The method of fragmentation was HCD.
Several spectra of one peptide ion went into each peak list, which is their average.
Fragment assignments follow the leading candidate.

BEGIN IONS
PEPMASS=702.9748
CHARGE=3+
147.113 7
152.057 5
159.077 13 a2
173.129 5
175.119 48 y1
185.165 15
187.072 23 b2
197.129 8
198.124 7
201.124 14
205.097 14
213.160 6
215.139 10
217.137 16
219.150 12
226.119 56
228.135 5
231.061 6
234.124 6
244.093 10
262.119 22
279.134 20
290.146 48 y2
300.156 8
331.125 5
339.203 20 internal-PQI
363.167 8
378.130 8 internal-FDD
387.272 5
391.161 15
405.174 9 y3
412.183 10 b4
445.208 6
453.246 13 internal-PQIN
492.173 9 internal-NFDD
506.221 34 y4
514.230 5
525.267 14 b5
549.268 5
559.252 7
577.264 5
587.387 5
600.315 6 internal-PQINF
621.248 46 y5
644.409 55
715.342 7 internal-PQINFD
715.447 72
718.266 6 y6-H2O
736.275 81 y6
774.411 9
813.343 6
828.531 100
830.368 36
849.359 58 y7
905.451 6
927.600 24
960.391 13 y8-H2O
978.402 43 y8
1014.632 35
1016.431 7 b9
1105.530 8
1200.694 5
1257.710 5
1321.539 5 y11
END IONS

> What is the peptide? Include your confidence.
1. GEPQINFDDIELDDTDDR, 99%

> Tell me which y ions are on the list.
y1, y2, y3, y4, y5, y6, y7, y8 and y11.

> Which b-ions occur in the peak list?
b2, b4, b5 and b9.

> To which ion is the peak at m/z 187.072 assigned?
Identity of m/z 187.072: b2 - the first 2 residues (GE), charge 1+.